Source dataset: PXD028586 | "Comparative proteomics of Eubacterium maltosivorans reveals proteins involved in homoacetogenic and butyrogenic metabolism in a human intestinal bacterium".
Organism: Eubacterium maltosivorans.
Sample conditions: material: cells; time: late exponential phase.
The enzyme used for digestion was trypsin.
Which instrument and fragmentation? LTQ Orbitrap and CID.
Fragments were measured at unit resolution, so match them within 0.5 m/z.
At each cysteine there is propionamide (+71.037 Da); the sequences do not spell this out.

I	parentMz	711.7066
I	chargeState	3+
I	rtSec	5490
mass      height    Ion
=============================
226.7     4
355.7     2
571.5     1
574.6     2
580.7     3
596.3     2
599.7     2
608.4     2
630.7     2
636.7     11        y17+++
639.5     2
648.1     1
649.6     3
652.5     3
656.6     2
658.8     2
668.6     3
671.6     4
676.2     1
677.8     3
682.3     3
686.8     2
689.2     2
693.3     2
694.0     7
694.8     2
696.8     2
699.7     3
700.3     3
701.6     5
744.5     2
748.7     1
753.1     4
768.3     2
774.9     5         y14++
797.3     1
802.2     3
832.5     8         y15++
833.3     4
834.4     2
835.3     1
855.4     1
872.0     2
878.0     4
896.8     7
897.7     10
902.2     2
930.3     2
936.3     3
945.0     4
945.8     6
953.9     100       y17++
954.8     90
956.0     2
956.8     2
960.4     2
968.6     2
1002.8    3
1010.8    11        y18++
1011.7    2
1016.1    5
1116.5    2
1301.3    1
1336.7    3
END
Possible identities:
1) LINEDNASEFKEGDILVVK (secure, 99%)
PTMs: none | Elemental formula: C94H153N23O33 | Precursor mass error: -1.0 ppm | Bonds covered: 4 of 18 | Protein match: Pyruvate kinase (pyk, A0A4P9C721) | Residues: 490-508 | Organism: Eubacterium maltosivorans | Residues the ladder does not order: N3-E4, N6-K19